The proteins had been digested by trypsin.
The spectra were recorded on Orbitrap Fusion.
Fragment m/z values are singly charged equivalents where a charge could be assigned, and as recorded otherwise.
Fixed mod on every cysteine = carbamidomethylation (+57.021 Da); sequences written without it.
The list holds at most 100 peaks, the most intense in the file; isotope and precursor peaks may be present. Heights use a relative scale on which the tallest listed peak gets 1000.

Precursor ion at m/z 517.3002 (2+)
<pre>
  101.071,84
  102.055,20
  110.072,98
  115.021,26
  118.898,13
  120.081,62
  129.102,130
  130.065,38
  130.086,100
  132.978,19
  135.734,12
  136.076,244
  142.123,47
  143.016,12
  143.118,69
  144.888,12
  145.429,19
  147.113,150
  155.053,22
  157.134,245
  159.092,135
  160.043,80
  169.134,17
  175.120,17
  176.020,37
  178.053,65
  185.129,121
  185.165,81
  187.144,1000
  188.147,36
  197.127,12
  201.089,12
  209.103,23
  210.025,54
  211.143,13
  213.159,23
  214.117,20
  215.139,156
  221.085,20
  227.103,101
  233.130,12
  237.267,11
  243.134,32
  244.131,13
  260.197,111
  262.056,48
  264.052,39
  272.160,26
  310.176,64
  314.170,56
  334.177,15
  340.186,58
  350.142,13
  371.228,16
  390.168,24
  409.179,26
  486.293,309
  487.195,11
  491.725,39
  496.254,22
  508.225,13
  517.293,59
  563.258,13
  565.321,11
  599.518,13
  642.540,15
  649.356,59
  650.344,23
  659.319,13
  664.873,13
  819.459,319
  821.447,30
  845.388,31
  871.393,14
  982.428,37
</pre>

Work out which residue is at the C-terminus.
Lysine (K)

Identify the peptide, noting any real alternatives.
TIGLYPEIK
Certainty: 99%

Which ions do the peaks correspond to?
  102.055 imm(E)
  129.102 y1-18
  130.086 y1-17
  136.076 imm(Y)
  147.113 y1
  187.144 a2
  188.147 a2 M+1
  197.127 b2-18
  215.139 b2
  227.103 int PE
  243.134 int EI
  260.197 y2
  272.160 b3
  334.177 int GLY
  340.186 int PEI
  371.228 y3-18
  390.168 int YPE
  486.293 y4
  649.356 y5
  819.459 y7

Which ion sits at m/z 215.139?
The ion observed at m/z 215.139 is b2. It represents the first 2 residues (TI), charge 1+.

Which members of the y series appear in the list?
y1, y2, y4, y5 and y7.

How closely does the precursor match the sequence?
The calculated m/z is 517.3001, so the error is +0.3 ppm.